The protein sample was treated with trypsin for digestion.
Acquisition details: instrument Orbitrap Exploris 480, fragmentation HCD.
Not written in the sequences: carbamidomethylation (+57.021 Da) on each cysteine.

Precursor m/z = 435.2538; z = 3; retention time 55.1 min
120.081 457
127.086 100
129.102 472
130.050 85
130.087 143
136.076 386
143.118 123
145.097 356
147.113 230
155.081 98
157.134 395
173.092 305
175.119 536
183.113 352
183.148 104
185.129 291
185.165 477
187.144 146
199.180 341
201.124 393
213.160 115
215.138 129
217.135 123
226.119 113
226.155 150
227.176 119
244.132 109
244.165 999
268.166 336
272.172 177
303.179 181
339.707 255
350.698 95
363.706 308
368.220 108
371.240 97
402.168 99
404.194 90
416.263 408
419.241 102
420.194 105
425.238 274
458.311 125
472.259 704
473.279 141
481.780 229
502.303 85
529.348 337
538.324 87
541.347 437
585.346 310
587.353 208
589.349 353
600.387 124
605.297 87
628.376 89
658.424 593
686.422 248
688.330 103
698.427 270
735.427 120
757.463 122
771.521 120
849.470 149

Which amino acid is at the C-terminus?
Arginine (R)

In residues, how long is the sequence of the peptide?
Peptide length = 12 residues.

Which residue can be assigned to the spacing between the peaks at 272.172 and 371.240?
A residue mass of 99.068, that of valine (V), matches the observed gap of 99.068.

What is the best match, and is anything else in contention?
{"EVLLNGHGLVPR": 0.99}

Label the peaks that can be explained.
175.119 y1+ | 201.124 a2+ | 272.172 y2+ | 339.707 y6++ | 368.220 y7++ | 371.240 y3+ | 425.238 y8++ | 481.780 y9++ | 538.324 y10++ | 541.347 y5+ | 735.427 y7+ | 849.470 y8+